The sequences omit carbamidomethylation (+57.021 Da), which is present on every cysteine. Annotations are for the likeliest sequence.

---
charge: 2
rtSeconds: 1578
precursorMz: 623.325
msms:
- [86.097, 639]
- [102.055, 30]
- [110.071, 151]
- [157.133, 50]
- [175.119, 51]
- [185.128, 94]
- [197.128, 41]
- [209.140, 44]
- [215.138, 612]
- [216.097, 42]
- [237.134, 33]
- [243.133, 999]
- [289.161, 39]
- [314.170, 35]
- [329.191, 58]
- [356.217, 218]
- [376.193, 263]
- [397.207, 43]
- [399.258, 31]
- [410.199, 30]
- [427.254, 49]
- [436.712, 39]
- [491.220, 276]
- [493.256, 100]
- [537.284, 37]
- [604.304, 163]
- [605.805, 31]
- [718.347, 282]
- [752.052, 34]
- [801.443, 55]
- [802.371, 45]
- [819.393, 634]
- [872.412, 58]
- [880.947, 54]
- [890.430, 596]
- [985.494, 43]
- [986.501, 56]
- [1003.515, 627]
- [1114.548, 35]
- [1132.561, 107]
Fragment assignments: y1 +R at 175.119 | y3 +GG at 289.161 | y4 +S at 376.193 | y5 +D at 491.220 | y6 +L at 604.304 | y7 +N at 718.347 | y8 +T at 819.393 | y8^2+ at 410.199 | y9 +A at 890.430 | y10 +L at 1003.515 | y11 +E at 1132.561 | b2 +IE at 243.133 | b3 +L at 356.217 | b4 +A at 427.254 | y8-NH3 at 802.371 | y9-H2O at 872.412 | y9-H2O^2+ at 436.712 | y10-H2O at 985.494 | y10-H2O^2+ at 493.256 | y11-H2O at 1114.548 | a2 at 215.138 | a4 at 399.258 | LA-CO internal at 157.133 | LA internal at 185.128 | TN internal at 216.097 | ELA internal at 314.170 | imm(L/I) at 86.097 | imm(E) at 102.055
Likeliest peptide: IELATNLDSGGR
Match confidence: 99%
Mods: none
Bond coverage: 10 of 11
Source protein: RRM domain-containing protein (NEZAVI_LOCUS15347, A0A9P0HTZ9)
Protein's organism: Nezara viridula
Precursor neutral mass: 1244.635 Da

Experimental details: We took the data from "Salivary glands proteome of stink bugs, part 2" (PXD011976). Organism: Nezara viridula. Sample conditions: material: salivary glands; sex and stage: mature female; extract: soluble protein extract, trypsin digest. Protease for the digest: trypsin. Acquired on Q Exactive Plus.